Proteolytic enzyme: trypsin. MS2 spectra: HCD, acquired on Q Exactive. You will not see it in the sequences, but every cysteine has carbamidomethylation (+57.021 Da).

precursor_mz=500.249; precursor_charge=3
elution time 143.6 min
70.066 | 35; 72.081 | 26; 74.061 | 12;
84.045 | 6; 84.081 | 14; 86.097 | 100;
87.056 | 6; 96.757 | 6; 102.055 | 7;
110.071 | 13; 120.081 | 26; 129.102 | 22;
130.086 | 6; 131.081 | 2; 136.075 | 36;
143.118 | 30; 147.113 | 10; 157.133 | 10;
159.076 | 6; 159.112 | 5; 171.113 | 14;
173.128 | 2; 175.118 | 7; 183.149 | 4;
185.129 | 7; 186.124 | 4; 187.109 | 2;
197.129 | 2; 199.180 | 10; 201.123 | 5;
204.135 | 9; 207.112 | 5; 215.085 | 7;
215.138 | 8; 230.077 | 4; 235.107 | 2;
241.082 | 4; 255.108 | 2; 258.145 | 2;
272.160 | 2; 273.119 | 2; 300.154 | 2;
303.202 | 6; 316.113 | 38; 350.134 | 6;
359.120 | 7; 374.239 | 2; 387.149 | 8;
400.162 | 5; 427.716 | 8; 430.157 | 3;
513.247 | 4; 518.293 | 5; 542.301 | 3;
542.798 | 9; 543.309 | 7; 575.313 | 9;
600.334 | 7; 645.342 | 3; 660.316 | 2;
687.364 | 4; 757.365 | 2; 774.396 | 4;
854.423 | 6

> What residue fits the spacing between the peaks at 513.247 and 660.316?
Gap of 147.069 observed, consistent with residue mass 147.068 for phenylalanine (F).

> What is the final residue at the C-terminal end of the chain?
The residue is lysine (K).

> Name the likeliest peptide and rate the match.
1. FDHIFYTGGSAVGK	0.99

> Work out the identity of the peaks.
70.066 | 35 unknown; 72.081 | 26 imm(V); 74.061 | 12 y1(2+);
84.045 | 6 unknown; 84.081 | 14 imm(K-NH3); 86.097 | 100 imm(L/I);
87.056 | 6 unknown; 96.757 | 6 unknown; 102.055 | 7 unknown;
110.071 | 13 imm(H); 120.081 | 26 imm(F); 129.102 | 22 y1-H2O;
130.086 | 6 y1-NH3; 131.081 | 2 TG-CO internal; 136.075 | 36 imm(Y);
143.118 | 30 AV-CO internal; 147.113 | 10 y1; 157.133 | 10 unknown;
159.076 | 6 TG internal; 159.112 | 5 unknown; 171.113 | 14 AV internal;
173.128 | 2 unknown; 175.118 | 7 unknown; 183.149 | 4 unknown;
185.129 | 7 unknown; 186.124 | 4 y2-H2O; 187.109 | 2 y2-NH3;
197.129 | 2 unknown; 199.180 | 10 unknown; 201.123 | 5 unknown;
204.135 | 9 y2; 207.112 | 5 unknown; 215.085 | 7 unknown;
215.138 | 8 unknown; 230.077 | 4 unknown; 235.107 | 2 a2;
241.082 | 4 unknown; 255.108 | 2 unknown; 258.145 | 2 SAV internal;
272.160 | 2 unknown; 273.119 | 2 GGSA internal; 300.154 | 2 unknown;
303.202 | 6 y3; 316.113 | 38 unknown; 350.134 | 6 unknown;
359.120 | 7 unknown; 374.239 | 2 y4; 387.149 | 8 unknown;
400.162 | 5 b3; 427.716 | 8 unknown; 430.157 | 3 unknown;
513.247 | 4 b4; 518.293 | 5 y6; 542.301 | 3 unknown;
542.798 | 9 unknown; 543.309 | 7 unknown; 575.313 | 9 y7;
600.334 | 7 unknown; 645.342 | 3 unknown; 660.316 | 2 b5;
687.364 | 4 unknown; 757.365 | 2 unknown; 774.396 | 4 unknown;
854.423 | 6 unknown

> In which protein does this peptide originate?
Aldehyde dehydrogenase (TRIADDRAFT_59449, B3S5R6, Trichoplax adhaerens), residues 213 to 226.